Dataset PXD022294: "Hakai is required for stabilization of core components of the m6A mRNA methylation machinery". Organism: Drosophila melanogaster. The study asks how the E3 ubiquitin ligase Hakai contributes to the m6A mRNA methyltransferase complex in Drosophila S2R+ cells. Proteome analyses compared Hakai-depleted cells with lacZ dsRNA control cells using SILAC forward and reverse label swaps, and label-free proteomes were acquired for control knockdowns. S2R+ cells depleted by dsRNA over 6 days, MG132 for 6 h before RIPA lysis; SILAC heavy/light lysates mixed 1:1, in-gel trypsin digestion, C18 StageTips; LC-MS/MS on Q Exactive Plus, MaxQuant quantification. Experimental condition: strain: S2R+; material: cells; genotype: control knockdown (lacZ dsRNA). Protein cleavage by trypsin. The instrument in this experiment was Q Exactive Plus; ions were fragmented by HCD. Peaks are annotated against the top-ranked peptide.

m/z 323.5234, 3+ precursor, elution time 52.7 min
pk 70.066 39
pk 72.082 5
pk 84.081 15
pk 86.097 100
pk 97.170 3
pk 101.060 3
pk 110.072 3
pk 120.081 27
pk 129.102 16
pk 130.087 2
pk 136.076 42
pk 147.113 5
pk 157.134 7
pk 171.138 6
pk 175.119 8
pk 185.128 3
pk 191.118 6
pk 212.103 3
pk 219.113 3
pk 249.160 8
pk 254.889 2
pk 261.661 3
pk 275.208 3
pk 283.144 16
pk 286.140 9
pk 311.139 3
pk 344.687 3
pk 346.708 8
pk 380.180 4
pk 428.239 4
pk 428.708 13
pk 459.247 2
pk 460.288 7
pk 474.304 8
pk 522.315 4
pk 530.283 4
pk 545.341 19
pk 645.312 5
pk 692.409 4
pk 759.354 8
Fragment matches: 147.11 (y1+ +K), 275.21 (y2+ +K), 474.30 (y4+ +AQ), 545.34 (y5+ +A), 692.41 (y6+ +F), 346.71 (y6++), 428.24 (y7++ +Y), 129.10 (y1-H2O+), 130.09 (y1-NH3+), 249.16 (a2+), 191.12 (FA-CO internal), 219.11 (FA internal), 283.14 (YF-CO internal), 311.14 (YF internal), 84.08 (immonium K-NH3), 86.10 (immonium L/I), 120.08 (immonium F), 136.08 (immonium Y)
Top candidate: LYFAAQKK (99%)
Molecular formula: C47H73N11O11
Calculated mass: 967.5491 Da
Matched intensity: 67%
Bond coverage: 6 of 7
Neutral mass: 967.548 Da
Probably co-isolated: LPNDAHFR [z=3] - 175.12 (y1+), 459.25 (y3+), 530.28 (y4+), 645.31 (y5+), 759.35 (y6+)